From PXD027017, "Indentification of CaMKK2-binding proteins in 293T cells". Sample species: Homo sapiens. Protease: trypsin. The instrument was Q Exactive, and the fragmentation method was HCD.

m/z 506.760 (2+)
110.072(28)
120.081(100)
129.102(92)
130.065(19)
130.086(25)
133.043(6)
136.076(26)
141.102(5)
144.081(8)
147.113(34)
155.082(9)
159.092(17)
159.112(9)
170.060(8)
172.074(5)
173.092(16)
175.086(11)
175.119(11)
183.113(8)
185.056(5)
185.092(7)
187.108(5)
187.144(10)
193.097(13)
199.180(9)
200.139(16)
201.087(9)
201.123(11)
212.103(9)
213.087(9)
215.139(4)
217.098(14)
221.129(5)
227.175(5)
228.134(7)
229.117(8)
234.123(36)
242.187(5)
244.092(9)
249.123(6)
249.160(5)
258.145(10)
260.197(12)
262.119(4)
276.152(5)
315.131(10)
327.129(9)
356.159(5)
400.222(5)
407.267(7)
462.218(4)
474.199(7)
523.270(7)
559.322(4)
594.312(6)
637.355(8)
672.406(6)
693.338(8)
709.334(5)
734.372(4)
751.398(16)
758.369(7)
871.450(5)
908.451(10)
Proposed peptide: NFNETFLK, probability 99%
Monoisotopic mass: 1011.5025 Da
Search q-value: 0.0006
Protein's organism: Homo sapiens
Observed mass: 1011.505 Da
Marked peaks: 147.11 y1 +K, 260.20 y2 +L, 407.27 y3 +F, 637.36 y5 +ET, 751.40 y6 +N, 262.12 b2 +NF, 129.10 y1-H2O, 130.09 y1-NH3, 242.19 y2-H2O, 734.37 y6-NH3, 234.12 a2, 120.08 imm(F)